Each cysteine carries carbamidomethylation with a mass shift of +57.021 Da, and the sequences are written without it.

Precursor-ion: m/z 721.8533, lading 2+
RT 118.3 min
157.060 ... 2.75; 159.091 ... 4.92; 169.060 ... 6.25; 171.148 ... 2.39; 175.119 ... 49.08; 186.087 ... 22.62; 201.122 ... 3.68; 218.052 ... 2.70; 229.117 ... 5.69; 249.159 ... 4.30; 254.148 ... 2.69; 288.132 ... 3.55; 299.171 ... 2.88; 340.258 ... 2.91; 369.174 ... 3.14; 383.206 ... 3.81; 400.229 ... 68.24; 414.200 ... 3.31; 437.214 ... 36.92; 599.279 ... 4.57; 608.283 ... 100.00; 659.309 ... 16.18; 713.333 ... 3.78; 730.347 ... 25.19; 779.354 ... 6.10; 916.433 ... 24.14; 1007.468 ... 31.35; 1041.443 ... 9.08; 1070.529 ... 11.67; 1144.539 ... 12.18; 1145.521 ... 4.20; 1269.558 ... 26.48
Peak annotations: 175.12 y1, 400.23 y4, 659.31 y7, 730.35 y8, 916.43 y9, 1144.54 y11, 186.09 b2, 299.17 b3, 414.20 b4, 383.21 y4-NH3, 169.06 b2-NH3, 713.33 parent-NH3++, 201.12 int. ID-CO, 229.12 int. ID, 159.09 imm(W)
Suggested sequence: GQIDLWASGDPAGR
P(correct): 0.99
Next best: none
Mods: none; Chemical formula: C62H95N19O21; Theoretical neutral mass: 1441.6950 Da; Intensity explained: 50%; Protein: Solute-binding protein family 3/N-terminal domain-containing protein (PA5138, Q9HU46); Protein positions: 178-191; Taxon: Pseudomonas aeruginosa; Order not fixed by the main ion series: G1-Q2, S8-D10, P11-G13

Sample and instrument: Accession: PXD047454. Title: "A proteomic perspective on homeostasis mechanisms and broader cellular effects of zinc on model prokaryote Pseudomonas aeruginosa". Sample from Pseudomonas aeruginosa PAO1. Conditions of this sample: material: cells; medium: M9 minimal medium; time: 16 h (mid-log phase). The digest was prepared with trypsin. The instrument was Q Exactive.